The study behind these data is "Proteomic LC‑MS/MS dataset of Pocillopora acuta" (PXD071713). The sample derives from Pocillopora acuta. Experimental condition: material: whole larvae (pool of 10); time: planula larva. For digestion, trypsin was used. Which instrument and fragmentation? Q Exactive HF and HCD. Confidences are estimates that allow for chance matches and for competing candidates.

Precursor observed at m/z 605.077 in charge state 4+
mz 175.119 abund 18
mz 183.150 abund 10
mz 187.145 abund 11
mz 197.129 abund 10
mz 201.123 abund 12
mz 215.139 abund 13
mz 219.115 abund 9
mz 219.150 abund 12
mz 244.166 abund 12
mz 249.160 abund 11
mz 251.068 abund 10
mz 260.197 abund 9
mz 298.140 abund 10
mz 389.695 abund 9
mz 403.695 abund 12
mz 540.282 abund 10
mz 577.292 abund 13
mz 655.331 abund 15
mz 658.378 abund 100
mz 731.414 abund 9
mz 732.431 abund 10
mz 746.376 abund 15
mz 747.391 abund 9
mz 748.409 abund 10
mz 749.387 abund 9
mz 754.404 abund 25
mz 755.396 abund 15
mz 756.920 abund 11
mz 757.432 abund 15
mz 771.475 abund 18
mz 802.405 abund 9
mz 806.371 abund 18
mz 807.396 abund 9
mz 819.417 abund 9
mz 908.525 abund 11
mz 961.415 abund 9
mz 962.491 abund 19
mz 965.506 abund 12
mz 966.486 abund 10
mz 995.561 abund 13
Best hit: GVGPDKDHVYLQLSHLPAETLK (probable, 90%)
Modifications: none
Theoretical neutral mass: 2416.2751 Da
Share of listed intensity explained: 57%
Precursor neutral mass: 2416.279 Da
Residues whose order the peaks leave open: G1-V2, G3-H8, Y10-Q12, P17-T20, L21-K22
Ion assignments: 187.15 is internal TL-28 | 197.13 is internal TL-18 | 201.12 is internal LS | 215.14 is internal TL | 260.20 is y2 | 298.14 is internal PAE | 403.70 is b8(2+) | 655.33 is b12(2+) | 658.38 is y6 | 746.38 is b14-18(2+) | 748.41 is y13-17(2+) | 754.40 is y20(3+) | 755.40 is b14(2+) | 756.92 is y13(2+) | 771.48 is y7 | 806.37 is b8 | 908.53 is y8 | 995.56 is y9